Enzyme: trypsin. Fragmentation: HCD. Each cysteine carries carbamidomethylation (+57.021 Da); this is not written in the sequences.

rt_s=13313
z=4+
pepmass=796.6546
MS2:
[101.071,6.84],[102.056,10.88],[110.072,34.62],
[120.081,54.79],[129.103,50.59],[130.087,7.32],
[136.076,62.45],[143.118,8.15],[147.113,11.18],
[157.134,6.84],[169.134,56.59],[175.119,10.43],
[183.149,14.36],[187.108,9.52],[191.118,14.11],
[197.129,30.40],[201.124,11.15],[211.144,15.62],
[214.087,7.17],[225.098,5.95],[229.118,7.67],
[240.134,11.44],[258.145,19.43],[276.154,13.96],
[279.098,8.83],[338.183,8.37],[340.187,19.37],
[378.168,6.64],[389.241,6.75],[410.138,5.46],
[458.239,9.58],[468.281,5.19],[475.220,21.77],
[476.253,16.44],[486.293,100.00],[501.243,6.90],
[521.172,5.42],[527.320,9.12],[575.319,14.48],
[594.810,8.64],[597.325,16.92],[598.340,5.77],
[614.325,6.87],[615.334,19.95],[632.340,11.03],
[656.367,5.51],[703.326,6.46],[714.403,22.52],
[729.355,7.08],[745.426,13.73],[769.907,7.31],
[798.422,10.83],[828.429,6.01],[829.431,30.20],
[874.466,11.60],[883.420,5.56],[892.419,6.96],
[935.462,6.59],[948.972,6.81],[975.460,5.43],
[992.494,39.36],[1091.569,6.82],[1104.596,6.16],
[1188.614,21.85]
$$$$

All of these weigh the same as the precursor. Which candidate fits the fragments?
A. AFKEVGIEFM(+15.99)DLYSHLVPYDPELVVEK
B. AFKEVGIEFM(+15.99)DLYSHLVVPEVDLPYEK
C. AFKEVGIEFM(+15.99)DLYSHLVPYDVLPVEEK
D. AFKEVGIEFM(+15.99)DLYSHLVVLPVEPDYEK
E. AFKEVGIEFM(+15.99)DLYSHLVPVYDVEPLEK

Choice E, AFKEVGIEFM(+15.99)DLYSHLVPVYDVEPLEK. How many b and y ions match? 12 for A, 12 for B, 13 for C, 12 for D and 18 for E.

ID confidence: near certain, 99%
Peak annotations: 486.293 (y4), 136.076 (immonium Y), 169.134 (internal VP-CO), 120.081 (immonium F), 129.103 (y1-H2O), 992.494 (y8), 110.072 (immonium H), 197.129 (internal VP), 829.431 (y7), 714.403 (y6), 1188.614 (y10), 475.220 (internal PVYD), 615.334 (y5), 258.145 (y2-H2O), 340.187 (internal EPL), 597.325 (y5-H2O), 476.253 (b4), 211.144 (internal PL), 575.319 (b5), 183.149 (internal PL-CO), 191.118 (a2), 276.154 (y2), 745.426 (b7), 874.466 (b8), 147.113 (y1), 201.124 (internal EV-CO), 632.340 (b6), 102.056 (immonium E), 458.239 (b4-H2O), 279.098 (internal YD), 594.810 (y10++), 338.183 (internal SHL), 229.118 (internal EV), 130.087 (y1-NH3), 892.419 (b15++), 501.243 (internal LYSH), 614.325 (b6-H2O), 1091.569 (y9), 948.972 (b16++), 389.241 (y3), 378.168 (internal VYD), 703.326 (internal PVYDVE), 225.098 (internal SH), 883.420 (b15-H2O++), 410.138 (internal FM(+15.99)D), 975.460 (y8-NH3), 468.281 (y4-H2O)